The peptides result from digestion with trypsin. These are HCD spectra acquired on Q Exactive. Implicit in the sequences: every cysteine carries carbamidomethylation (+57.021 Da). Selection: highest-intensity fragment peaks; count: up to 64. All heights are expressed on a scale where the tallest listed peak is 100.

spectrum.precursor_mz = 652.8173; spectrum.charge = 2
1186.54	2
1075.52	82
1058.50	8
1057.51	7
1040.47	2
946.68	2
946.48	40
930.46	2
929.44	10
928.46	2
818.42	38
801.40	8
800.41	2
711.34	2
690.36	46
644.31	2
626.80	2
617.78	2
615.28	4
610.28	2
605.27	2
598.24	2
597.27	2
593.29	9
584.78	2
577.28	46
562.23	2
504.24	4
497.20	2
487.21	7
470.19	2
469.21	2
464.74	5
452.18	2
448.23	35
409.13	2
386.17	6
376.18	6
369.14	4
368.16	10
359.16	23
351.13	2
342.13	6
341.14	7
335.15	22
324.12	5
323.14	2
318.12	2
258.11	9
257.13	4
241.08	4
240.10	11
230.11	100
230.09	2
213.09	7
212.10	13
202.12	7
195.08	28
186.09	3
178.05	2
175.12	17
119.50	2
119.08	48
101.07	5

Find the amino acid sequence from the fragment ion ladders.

The precursor has m/z 652.8173 and charge 2+, which gives a neutral mass of 1303.620 Da.

y series | from C-terminus | start H2O + H+ (19.018):
y1 175.12: +156.10 = R
y2 335.15: +160.03 = C(+57.02)
y3 448.23: +113.08 = L/I
y4 577.28: +129.05 = E
y5 690.36: +113.08 = L/I
y6 818.42: +128.06 = Q
y7 946.48: +128.06 = Q
y8 1075.52: +129.04 = E
Step from the final y ion to the whole peptide (MH+): 229.11 = maybe Q + T; order not shown

Take a proton (1.007) as the start and read the b series from the N-terminus:
b2 230.11: +229.10 = maybe Q + T; order not shown
b3 359.16: +129.05 = E
b4 487.21: +128.05 = Q

Partial sequence: [gap 229.10]EQQLELCR. L is written for L/I.

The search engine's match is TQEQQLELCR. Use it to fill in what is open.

229.10: TQ, 229.106 by calculation
Peptide mass: 1303.619 Da (calculated).

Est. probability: 99%
Peak identities:
230.11  b_2
1075.52  y_8
690.36  y_5
577.28  y_4
946.48  y_7
818.42  y_6
448.23  y_3
359.16  b_3
335.15  y_2
175.12  y_1
212.10  b_2-H2O
240.10  int QE-H2O
368.16  int QEQ-H2O
929.44  y_7-NH3
593.29  y_9-H2O^2
258.11  int QE
801.40  y_6-NH3
1058.50  y_8-NH3
202.12  a_2
341.14  b_3-H2O
487.21  b_4
1057.51  y_8-H2O
213.09  b_2-NH3
342.13  b_3-NH3
386.17  int QEQ
464.74  y_7-H2O^2
101.07  Q immonium
257.13  int QQ
469.21  b_4-H2O
598.24  b_5-NH3
644.31  precursor-NH3^2
800.41  y_6-H2O
470.19  b_4-NH3
928.46  y_7-H2O
1186.54  y_9-NH3
318.12  y_2-NH3
597.27  b_5-H2O